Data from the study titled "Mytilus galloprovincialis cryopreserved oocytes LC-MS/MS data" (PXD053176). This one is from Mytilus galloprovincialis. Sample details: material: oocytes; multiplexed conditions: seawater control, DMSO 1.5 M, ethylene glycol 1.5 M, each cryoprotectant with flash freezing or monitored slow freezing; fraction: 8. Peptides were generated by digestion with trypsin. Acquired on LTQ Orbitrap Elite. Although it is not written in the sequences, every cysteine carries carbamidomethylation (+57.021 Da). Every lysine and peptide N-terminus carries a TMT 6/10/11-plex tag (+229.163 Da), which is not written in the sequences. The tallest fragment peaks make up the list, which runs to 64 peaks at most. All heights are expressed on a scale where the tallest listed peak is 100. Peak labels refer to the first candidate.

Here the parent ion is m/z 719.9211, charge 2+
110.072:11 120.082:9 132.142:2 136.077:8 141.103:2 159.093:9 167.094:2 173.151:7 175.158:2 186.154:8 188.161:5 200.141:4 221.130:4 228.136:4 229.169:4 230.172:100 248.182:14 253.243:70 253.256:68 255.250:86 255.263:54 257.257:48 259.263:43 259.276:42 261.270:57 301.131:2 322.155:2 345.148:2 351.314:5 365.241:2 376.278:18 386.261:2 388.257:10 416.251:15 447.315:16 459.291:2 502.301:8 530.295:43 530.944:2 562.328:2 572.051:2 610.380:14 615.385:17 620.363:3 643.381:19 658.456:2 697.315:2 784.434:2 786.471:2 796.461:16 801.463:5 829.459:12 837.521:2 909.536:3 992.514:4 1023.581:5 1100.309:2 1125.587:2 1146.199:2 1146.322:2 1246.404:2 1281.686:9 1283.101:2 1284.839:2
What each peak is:
m/z 136.077: imm Y
m/z 159.093: imm W
m/z 230.172: whole tag
m/z 376.278: y1
m/z 388.257: a1
m/z 416.251: b1
m/z 447.315: y2
m/z 502.301: a2
m/z 530.295: b2
m/z 610.380: y3
m/z 615.385: a3
m/z 643.381: b3
m/z 796.461: y4
m/z 801.463: a4
m/z 829.459: b4
m/z 909.536: y5
m/z 1023.581: y6
Candidate: WNIWYAK
P(correct): 0.99
Error: +7.1 ppm | Cleavages seen: 6 of 6 | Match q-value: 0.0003 | Source protein: Peptidase M3A/M3B catalytic domain-containing protein (MGAL_10B067215, A0A8B6FN77) | Residues: 90-96 | Precursor neutral mass: 1437.828 Da | Order not fixed by the main ion series: none